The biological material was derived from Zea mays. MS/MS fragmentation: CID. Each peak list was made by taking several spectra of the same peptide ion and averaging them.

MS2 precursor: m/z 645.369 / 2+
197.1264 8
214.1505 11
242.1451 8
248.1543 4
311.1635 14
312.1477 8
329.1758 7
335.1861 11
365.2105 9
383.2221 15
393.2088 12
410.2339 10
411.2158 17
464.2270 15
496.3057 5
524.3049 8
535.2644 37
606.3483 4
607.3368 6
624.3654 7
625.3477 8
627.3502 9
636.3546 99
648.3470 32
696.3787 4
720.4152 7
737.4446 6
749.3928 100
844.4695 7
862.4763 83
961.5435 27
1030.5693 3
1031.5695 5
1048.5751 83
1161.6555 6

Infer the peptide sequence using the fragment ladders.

Precursor: m/z 645.369; charge: 2+; neutral mass: 1288.723 Da.

y series from the C-terminal end, starting value H2O + H+ (19.018):
y2 248.1543: +229.1365 = possibly K + T (order not shown)
y3 335.1861: +87.0318 = S
y4 464.2270: +129.0409 = E
y5 535.2644: +71.0374 = A
y6 648.3470: +113.0826 = L/I
y7 749.3928: +101.0458 = T
y8 862.4763: +113.0835 = L/I
y9 961.5435: +99.0672 = V
y10 1048.5751: +87.0316 = S
y11 1161.6555: +113.0804 = L/I
Subtracting the last y ion from MH+: 128.08 = Q

The b-ion series, read from the N-terminus, with a start of 1.007 (one proton):
b2 242.1451: +241.1378 = possibly L/I + Q (order not shown)
b3 329.1758: +87.0307 = S

Sequence with mass gaps: QLSVLTLAES{229.1365}. Mass does not tell L from I, so L stands for either.

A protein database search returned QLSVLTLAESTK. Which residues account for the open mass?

Gap 229.1365 -> TK (229.143)
Peptide mass: 1288.724 Da (calculated).

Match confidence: very strong, 99%
Assigned peaks: 248.1543 y2, 335.1861 y3, 464.2270 y4, 535.2644 y5, 648.3470 y6, 749.3928 y7, 862.4763 y8, 961.5435 y9, 1048.5751 y10, 1161.6555 y11, 242.1451 b2, 329.1758 b3, 844.4695 y8-18, 1030.5693 y10-18, 311.1635 b3-18, 312.1477 b3-17, 410.2339 b4-18, 411.2158 b4-17, 524.3049 b5-17, 624.3654 b6-18, 625.3477 b6-17, 737.4446 b7-18, 214.1505 a2, 636.3546 precursor-18^2